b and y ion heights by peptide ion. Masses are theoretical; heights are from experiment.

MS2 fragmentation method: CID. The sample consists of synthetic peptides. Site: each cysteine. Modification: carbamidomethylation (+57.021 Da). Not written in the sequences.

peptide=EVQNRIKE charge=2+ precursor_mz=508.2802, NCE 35
276.155	44	y2+
389.239	11	y3+
434.754	56	b7++
443.759	89	y7++
627.321	22	b5+
659.383	22	y5+
740.405	100	b6+
787.442	33	y6+
868.500	11	b7+

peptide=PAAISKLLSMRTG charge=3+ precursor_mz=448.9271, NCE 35
169.097	10	b2+
232.618	2	y4++
240.134	5	b3+
276.134	2	y5++
284.676	2	b6++
332.676	23	y6++
333.188	4	y3+
341.218	6	b7++
353.218	6	b4+
389.218	10	y7++
397.760	31	b8++
440.250	56	b5+
441.276	6	b9++
464.229	6	y4+
496.781	13	y9++
506.797	2	b10++
551.261	41	y5+
553.324	17	y10++
568.345	8	b6+
584.847	3	b11++
588.842	100	y11++
624.361	53	y12++
635.371	3	b12++
664.345	19	y6+
681.429	4	b7+
777.429	5	y7+

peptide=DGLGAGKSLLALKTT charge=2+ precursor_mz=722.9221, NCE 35
221.113	1	y2+
286.140	2	b3+
343.161	3	b4+
349.208	13	y3+
414.198	6	b5+
456.761	3	b10++
462.292	8	y4+
471.220	2	b6+
492.280	4	b11++
516.327	1	y10++
533.329	8	y5+
548.822	3	b12++
551.845	2	y11++
580.356	10	y12++
599.315	7	b7+
612.869	4	b13++
636.898	3	y13++
646.413	8	y6+
663.393	100	b14++
665.409	47	y14++
686.347	8	b8+
759.497	2	y7+
799.431	7	b9+
846.529	8	y8+
912.515	22	b10+
974.624	4	y9+
983.552	31	b11+
1031.646	10	y10+
1096.636	78	b12+
1102.683	3	y11+
1159.704	5	y12+
1224.731	14	b13+

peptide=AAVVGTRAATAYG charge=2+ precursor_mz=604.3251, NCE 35
239.103	25	y2+
242.150	3	b3+
310.140	6	y3+
341.218	4	b4+
398.240	3	b5+
399.235	1	b9++
411.187	24	y4+
434.220	2	y9++
449.759	5	b10++
482.225	5	y5+
483.754	3	y10++
485.277	22	b11++
499.287	2	b6+
533.288	5	y11++
553.262	24	y6+
566.809	100	b12++
568.807	3	y12++
655.389	5	b7+
709.363	3	y7+
726.426	6	b8+
797.463	57	b9+
810.410	4	y8+
867.432	13	y9+
898.510	23	b10+
966.500	5	y10+
969.548	69	b11+

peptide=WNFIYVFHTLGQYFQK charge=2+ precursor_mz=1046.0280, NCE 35
301.130	8	b2+
422.240	11	y3+
448.198	29	b3+
561.282	10	b4+
585.303	25	y4+
684.359	5	y11++
713.362	8	y5+
724.345	10	b5+
753.880	4	b12++
765.891	9	y12++
770.383	43	y6+
822.433	14	y13++
823.414	18	b6+
835.412	5	b13++
883.467	30	y7+
895.967	46	y14++
908.946	9	b14++
970.482	12	b7+
972.975	7	b15++
984.515	43	y8+
1107.541	37	b8+
1121.574	69	y9+
1208.589	24	b9+
1268.642	100	y10+
1321.673	37	b10+
1367.711	47	y11+
1378.694	19	b11+
1506.753	34	b12+
1530.774	67	y12+
1643.858	10	y13+
1669.816	27	b13+
1790.927	2	y14+
1816.885	20	b14+
1944.943	3	b15+

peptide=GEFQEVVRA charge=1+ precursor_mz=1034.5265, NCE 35
334.140	2	b3+
345.224	1	y3+
444.293	14	y4+
462.198	2	b4+
573.336	5	y5+
591.241	6	b5+
690.309	7	b6+
701.394	3	y6+
789.378	7	b7+
848.462	100	y7+
945.479	26	b8+

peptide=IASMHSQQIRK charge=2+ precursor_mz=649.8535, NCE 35
272.160	24	b3+
303.214	11	y2+
416.298	11	y3+
448.757	32	y7++
514.277	24	y8++
540.260	32	b5+
544.357	19	y4+
557.793	100	y9++
576.801	81	b10++
593.311	32	y10++
627.292	24	b6+
672.415	19	y5+
755.350	5	b7+
759.447	65	y6+
883.409	14	b8+
896.506	49	y7+
996.493	19	b9+
1027.547	14	y8+
1114.579	11	y9+
1152.594	3	b10+